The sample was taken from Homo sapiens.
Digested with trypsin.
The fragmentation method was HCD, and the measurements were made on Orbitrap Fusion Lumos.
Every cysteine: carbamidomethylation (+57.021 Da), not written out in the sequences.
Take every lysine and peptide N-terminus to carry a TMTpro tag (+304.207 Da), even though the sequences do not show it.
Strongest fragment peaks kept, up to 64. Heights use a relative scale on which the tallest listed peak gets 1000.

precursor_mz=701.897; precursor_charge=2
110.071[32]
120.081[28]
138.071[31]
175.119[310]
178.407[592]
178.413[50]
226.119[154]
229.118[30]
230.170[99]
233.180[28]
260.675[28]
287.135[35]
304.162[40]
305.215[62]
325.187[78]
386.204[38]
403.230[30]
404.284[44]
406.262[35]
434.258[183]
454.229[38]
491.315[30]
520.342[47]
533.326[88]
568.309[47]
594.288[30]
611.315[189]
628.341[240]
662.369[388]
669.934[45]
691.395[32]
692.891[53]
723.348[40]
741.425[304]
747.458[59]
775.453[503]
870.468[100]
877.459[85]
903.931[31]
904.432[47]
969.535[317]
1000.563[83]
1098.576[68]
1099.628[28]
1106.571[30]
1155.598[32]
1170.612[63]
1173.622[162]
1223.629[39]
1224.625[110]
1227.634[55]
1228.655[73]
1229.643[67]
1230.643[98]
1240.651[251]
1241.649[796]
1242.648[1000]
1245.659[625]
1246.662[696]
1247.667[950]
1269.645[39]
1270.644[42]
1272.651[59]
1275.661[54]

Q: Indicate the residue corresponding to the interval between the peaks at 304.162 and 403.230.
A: Peak-to-peak difference 99.068; matches valine (V), residue mass 99.068.

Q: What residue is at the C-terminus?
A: R = arginine.

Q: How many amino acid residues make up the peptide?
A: 9 residues.

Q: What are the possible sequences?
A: EVEIPQVER
How sure: 99%
Next best: nothing close

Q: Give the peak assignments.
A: 175.119 [y1+], 287.135 [y2-NH3+], 304.162 [y2+], 305.215 [tag ion], 325.187 [int. PQV], 386.204 [y3-NH3+], 403.230 [y3+], 406.262 [a1+], 434.258 [b1+], 454.229 [int. PQVE], 533.326 [b2+], 611.315 [y5-NH3+], 628.341 [y5+], 662.369 [b3+], 692.891 [precursor-H2O++], 741.425 [y6+], 747.458 [a4+], 775.453 [b4+], 870.468 [y7+], 969.535 [y8+], 1000.563 [b6+], 1099.628 [b7+]

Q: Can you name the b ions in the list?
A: b1, b2, b3, b4, b6 and b7.

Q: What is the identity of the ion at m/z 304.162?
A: At m/z 304.162 the ion is y2+, which denotes the last 2 residues (ER), charge 1+.

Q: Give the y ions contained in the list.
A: y1, y2, y3, y5, y6, y7 and y8.

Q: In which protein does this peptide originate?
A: Major facilitator superfamily domain-containing protein 6 (MFSD6, Q6ZSS7), residues 405 to 413.